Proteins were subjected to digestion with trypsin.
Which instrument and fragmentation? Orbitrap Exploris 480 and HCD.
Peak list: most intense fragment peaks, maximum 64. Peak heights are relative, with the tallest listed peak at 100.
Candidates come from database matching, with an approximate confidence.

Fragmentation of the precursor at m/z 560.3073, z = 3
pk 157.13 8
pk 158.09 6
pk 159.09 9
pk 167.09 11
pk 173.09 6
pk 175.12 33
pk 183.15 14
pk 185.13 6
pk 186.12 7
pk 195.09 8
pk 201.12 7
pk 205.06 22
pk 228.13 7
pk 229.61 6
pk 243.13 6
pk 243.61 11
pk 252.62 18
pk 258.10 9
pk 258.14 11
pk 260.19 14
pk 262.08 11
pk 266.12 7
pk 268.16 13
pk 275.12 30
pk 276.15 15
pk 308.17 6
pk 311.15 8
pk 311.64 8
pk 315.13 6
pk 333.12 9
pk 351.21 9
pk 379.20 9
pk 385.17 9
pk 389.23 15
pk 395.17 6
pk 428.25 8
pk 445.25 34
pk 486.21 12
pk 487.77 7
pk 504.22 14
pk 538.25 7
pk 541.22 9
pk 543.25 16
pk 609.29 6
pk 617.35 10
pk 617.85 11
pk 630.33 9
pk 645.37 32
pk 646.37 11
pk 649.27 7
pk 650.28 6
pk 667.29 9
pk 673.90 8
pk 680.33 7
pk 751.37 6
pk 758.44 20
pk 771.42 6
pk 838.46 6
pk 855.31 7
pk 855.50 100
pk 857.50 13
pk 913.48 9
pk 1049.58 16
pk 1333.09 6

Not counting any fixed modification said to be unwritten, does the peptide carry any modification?
Yes - oxidation on M1.

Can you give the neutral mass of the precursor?
By the relation M = (m/z − 1.00728) × 3, M is 1677.900 Da.

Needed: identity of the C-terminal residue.
R, that is, arginine.

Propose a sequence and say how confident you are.
1. M[+15.9949]GGAIALGHPLGATGAIR [firm, 99%]

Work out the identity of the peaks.
* 175.12 = y1+
* 645.37 = y7+
* 758.44 = y8+
* 855.50 = y9+
* 428.25 = y9++
* 1049.58 = y11+
* 617.35 = y13++
* 673.90 = y14++
* 205.06 = b2+
* 262.08 = b3+
* 333.12 = b4+
* 630.33 = b7+
* 158.09 = y1-NH3+
* 487.77 = y10-H2O++
* 268.16 = internal-PLG
* 308.17 = internal-LGH
* 379.20 = internal-ALGH

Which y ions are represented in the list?
y1, y7, y8, y9, y11, y13 and y14.

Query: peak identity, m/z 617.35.
m/z 617.35 is y13++: the last 13 residues (ALGHPLGATGAIR), charge 2+.